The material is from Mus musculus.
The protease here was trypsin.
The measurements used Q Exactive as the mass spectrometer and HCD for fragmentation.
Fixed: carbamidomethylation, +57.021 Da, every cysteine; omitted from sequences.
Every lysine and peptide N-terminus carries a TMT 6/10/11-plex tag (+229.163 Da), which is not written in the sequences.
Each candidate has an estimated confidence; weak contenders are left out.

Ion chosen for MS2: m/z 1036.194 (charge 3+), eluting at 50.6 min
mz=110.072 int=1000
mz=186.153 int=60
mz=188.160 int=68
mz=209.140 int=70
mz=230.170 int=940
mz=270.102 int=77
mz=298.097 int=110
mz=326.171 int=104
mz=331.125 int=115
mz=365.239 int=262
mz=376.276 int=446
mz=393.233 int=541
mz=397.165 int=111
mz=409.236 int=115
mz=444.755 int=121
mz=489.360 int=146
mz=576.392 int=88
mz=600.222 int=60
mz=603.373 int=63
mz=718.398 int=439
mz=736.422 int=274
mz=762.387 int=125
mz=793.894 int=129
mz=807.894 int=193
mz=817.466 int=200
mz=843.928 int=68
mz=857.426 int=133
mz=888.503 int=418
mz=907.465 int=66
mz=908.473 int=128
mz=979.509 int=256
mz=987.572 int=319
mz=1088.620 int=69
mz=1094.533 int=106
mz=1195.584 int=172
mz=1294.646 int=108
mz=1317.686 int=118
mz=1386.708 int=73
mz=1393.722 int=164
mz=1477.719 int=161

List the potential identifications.
YPLDVAVTNDCHVVVTDAGDCSLK
Chance of being right: 0.99
Close rivals: nothing close

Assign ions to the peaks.
mz,ion
110.072,Imm-H
230.170,cleaved tag
270.102,internal CH-CO
298.097,internal CH
326.171,internal PLD
331.125,internal TND
365.239,a1
376.276,y1
393.233,b1
397.165,internal CHV
489.360,y2
576.392,y3
603.373,b3
718.398,b4
736.422,y4
807.894,b12 2+
817.466,b5
857.426,b13 2+
888.503,b6
908.473,y6
979.509,y7
987.572,b7
1088.620,b8
1094.533,y8
1195.584,y9
1294.646,y10
1317.686,b10
1393.722,y11
1477.719,b11

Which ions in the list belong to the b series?
b1, b3, b4, b5, b6, b7, b8, b10, b11, b12 and b13.

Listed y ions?
y1, y2, y3, y4, y6, y7, y8, y9, y10 and y11.

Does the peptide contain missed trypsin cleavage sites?
None present.